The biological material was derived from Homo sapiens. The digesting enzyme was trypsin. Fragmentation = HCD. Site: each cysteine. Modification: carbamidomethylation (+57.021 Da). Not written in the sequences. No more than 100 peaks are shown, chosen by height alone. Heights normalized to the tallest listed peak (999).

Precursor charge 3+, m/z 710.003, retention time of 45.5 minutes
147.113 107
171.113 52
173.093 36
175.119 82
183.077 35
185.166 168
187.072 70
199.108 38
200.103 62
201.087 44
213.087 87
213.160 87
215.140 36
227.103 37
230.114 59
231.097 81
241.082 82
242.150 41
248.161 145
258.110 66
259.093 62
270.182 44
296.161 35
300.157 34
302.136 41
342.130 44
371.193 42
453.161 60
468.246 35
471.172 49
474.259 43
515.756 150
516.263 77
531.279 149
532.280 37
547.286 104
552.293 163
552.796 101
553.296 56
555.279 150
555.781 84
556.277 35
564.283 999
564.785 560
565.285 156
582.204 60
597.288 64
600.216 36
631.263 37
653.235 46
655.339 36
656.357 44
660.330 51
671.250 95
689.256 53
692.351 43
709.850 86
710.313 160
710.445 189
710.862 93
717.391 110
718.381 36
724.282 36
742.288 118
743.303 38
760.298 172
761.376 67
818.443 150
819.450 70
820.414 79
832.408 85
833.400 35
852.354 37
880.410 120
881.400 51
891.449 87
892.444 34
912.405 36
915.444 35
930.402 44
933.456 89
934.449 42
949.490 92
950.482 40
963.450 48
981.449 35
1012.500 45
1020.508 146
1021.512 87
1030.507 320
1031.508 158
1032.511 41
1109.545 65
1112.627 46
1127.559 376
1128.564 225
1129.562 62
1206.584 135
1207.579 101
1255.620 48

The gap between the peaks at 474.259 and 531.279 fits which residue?
Difference 57.020, in line with glycine (G) (residue mass 57.021).

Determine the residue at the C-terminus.
It is lysine (K).

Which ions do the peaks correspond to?
147.113  y1
248.161  y2
474.259  y4
531.279  y5
660.330  y6
761.376  y7
832.408  y8
933.456  y9
1030.507  y10
515.756  y10++
1127.559  y11
564.283  y11++
1255.620  y13
820.414  y17++
259.093  b2
689.256  b6
760.298  b7
930.402  b9
915.444  y9-H2O
1012.500  y10-H2O
1109.545  y11-H2O
555.279  y11-H2O++
241.082  b2-H2O
471.172  b4-H2O
600.216  b5-H2O
671.250  b6-H2O
742.288  b7-H2O
912.405  b9-H2O
231.097  a2
171.113  internal-IG
173.093  internal-TA
183.077  internal-EA-H2O
187.072  internal-EG
199.108  internal-PT
201.087  internal-EA
227.103  internal-PE
242.150  internal-AIG
296.161  internal-PPT
302.136  internal-TEA
371.193  internal-PTAT
468.246  internal-PPTAT
597.288  internal-PPTATE
532.280  y5 iso1
555.781  y11-H2O++ iso1
564.785  y11++ iso1
565.285  y11++ iso2
1031.508  y10 iso1
1032.511  y10 iso2
1128.564  y11 iso1
1129.562  y11 iso2

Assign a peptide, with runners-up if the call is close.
{"EEETEAAIGAPPTATEGPETK": "very strong"}

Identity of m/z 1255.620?
The ion at m/z 1255.620 is y13, corresponding to the last 13 residues (GAPPTATEGPETK), charge 1+.